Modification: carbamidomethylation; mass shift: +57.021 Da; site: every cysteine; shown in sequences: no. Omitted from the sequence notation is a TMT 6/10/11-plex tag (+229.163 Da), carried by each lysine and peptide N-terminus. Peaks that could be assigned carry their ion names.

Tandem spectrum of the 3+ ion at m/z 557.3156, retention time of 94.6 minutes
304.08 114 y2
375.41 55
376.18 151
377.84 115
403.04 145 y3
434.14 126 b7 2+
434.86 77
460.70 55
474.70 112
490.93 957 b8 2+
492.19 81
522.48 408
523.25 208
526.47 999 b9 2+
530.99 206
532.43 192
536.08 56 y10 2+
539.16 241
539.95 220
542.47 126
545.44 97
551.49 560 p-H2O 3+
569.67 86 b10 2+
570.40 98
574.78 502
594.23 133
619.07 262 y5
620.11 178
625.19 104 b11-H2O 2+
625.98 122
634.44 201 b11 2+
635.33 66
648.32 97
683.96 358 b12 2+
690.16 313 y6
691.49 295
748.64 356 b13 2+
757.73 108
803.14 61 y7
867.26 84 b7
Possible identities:
1) AGIEGPLLASEVER, probability 99%
Modified residues: only the fixed ones
Formula: C70[13C]4H125N18[15N]O24
Theoretical neutral mass: 1668.9249 Da
Precursor error: +0.0 ppm
Explained intensity: 55%
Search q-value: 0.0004
Measured neutral mass: 1668.925 Da
Residues whose order the peaks leave open: A1-E4, G5-L7

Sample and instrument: Sample origin: Mus musculus. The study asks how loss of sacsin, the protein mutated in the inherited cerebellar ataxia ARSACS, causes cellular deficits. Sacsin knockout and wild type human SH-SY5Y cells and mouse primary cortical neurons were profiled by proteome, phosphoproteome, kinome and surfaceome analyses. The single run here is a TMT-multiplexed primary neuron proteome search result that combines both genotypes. The peptides come from proteins digested with trypsin. Frag. method: CID. Fragment tolerance: 0.5 m/z.